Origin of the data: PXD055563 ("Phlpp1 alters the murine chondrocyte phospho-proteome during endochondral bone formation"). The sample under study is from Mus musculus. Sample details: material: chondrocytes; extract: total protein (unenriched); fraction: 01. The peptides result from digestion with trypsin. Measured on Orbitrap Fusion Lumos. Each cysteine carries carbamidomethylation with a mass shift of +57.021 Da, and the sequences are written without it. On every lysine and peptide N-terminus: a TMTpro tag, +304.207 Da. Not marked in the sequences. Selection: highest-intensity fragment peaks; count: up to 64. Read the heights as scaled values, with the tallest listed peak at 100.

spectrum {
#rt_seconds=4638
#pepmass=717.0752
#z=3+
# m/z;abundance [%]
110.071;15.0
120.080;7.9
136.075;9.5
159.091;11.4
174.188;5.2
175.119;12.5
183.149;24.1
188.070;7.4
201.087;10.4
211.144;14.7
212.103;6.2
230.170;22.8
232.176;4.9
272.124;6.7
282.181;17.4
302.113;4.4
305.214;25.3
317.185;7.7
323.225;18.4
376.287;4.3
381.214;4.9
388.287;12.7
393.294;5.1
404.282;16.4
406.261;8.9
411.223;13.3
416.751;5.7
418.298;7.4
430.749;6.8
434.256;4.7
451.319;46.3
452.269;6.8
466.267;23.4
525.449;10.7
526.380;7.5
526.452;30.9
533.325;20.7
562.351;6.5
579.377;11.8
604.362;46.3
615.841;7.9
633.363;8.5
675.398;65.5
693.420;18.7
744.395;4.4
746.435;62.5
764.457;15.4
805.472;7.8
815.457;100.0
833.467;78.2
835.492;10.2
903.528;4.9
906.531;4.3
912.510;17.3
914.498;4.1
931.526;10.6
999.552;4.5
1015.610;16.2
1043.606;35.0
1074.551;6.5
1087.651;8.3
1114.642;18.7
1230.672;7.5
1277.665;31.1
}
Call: VEAAASPIAEAAANQK
Conf.: very high
Mods: only the fixed ones | Calculated monoisotopic mass: 2148.2036 Da | Share of listed intensity explained: 66% | Cleavages seen: 14 of 15 | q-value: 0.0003 | Species: Mus musculus | Observed mass: 2148.204 Da
Peak annotations:
- 183.15: PI-CO internal
- 201.09: EA internal
- 211.14: PI internal
- 272.12: EAA internal
- 282.18: PIA internal
- 305.21: whole tag
- 376.29: a1
- 404.28: b1
- 411.22: PIAE internal
- 451.32: y1
- 533.33: b2
- 562.35: y2-NH3
- 579.38: y2
- 604.36: b3
- 675.40: b4
- 693.42: y3
- 746.44: b5
- 764.46: y4
- 805.47: a6
- 815.46: b6-H2O
- 833.47: b6
- 835.49: y5
- 906.53: y6
- 912.51: b7-H2O
- 1015.61: a8
- 1043.61: b8
- 1114.64: b9